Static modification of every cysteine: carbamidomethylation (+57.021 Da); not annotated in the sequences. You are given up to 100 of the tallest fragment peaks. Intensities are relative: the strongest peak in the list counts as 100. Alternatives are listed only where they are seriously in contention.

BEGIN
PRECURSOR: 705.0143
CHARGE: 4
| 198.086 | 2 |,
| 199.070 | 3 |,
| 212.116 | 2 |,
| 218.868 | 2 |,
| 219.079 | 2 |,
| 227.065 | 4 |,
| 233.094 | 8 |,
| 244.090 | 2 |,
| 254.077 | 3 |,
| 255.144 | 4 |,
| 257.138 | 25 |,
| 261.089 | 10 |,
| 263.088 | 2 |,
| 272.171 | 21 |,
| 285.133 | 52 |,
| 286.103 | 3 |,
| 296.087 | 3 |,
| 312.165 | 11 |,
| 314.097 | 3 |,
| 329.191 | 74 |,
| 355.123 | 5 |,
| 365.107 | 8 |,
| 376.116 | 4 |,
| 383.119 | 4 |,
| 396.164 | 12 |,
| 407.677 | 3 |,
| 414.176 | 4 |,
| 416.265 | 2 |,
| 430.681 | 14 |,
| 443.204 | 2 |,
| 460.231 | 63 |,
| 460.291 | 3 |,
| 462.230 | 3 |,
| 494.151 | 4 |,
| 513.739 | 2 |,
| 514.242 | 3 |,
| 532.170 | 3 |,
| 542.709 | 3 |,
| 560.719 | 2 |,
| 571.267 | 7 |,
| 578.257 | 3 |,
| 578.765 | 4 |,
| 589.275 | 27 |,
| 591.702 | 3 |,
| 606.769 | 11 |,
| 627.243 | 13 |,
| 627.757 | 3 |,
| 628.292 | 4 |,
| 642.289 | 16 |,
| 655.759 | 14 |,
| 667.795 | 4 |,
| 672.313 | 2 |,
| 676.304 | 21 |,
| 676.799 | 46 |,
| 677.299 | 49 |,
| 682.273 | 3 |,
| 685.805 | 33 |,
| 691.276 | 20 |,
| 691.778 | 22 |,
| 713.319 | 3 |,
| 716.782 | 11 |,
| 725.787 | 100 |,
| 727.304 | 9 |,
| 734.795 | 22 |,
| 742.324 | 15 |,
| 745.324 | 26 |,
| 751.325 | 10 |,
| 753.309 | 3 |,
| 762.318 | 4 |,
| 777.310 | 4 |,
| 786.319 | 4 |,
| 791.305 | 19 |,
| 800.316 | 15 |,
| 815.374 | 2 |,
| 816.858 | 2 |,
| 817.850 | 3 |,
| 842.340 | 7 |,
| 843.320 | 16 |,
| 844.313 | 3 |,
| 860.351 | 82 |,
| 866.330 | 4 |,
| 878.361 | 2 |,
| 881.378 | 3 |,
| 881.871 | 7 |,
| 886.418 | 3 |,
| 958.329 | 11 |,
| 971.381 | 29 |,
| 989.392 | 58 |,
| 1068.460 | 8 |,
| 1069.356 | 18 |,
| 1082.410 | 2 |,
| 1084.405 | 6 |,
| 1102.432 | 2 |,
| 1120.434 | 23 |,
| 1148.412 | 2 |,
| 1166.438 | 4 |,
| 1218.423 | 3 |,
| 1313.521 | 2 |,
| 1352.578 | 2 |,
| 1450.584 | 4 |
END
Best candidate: HFESTGRAS(+79.97)AEGASMMEDS(+79.97)SEMGPR
Chance of being right: 0.90
Could also be: HFES(+79.97)TGRASAEGASMMEDS(+79.97)SEMGPR (prob. 0.05)
Positional isomers that this scan does not fully resolve.
PTMs: phosphorylation on S9 and phosphorylation on S19
Formula: C105H167N33O48P2S3
Monoisotopic mass: 2816.0279 Da
Mass error: +0.1 ppm
Explained intensity: 73%
Backbone bonds with an ion: 15 of 24
Residues whose order the peaks leave open: H1-F2, S4-R7, S9-E11, M16-E17, D18-S19, P24-R25
Marked peaks under the best match: 272.171 [y2] | 329.191 [y3] | 460.231 [y4] | 589.275 [y5] | 676.304 [y6] | 958.329 [y8] | 1218.423 [y10] | 285.133 [b2] | 414.176 [b3] | 815.374 [b7] | 886.418 [b8] | 627.243 [b11(2+)] | 655.759 [b12(2+)] | 691.276 [b13(2+)] | 734.795 [b14(2+)] | 800.316 [b15(2+)] | 255.144 [y2-17] | 312.165 [y3-17] | 443.204 [y4-17] | 571.267 [y5-18] | 745.324 [y7-98] | 860.351 [y8-98] | 430.681 [y8-98(2+)] | 989.392 [y9-98] | 1069.356 [y9-18] | 1120.434 [y10-98] | 560.719 [y10-98(2+)] | 396.164 [b3-18] | 513.739 [b10-98(2+)] | 578.257 [b11-98(2+)] | 606.769 [b12-98(2+)] | 642.289 [b13-98(2+)] | 682.273 [b13-18(2+)] | 1450.584 [b14-18] | 685.805 [b14-98(2+)] | 725.787 [b14-18(2+)] | 751.325 [b15-98(2+)] | 791.305 [b15-18(2+)] | 257.138 [a2] | 219.079 [internal SM] | 233.094 [internal ME-28] | 261.089 [internal ME] | 263.088 [internal MM] | 376.116 [internal MED] | 514.242 [b10-98(2+) iso1] | 578.765 [b11-98(2+) iso1] | 691.778 [b13(2+) iso1]

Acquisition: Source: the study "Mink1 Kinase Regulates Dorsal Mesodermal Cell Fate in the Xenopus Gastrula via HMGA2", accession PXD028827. Organism of origin: Xenopus tropicalis. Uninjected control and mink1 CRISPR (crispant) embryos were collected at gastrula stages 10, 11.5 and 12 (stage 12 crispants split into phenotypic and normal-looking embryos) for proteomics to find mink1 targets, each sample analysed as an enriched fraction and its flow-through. Conditions of this sample: material: whole embryo lysate, soluble fraction; genotype: mink1 crispant; treatment: Cas9 with mink1 sgRNA injection; time: stage 12. The measurements were made on LTQ Orbitrap Elite.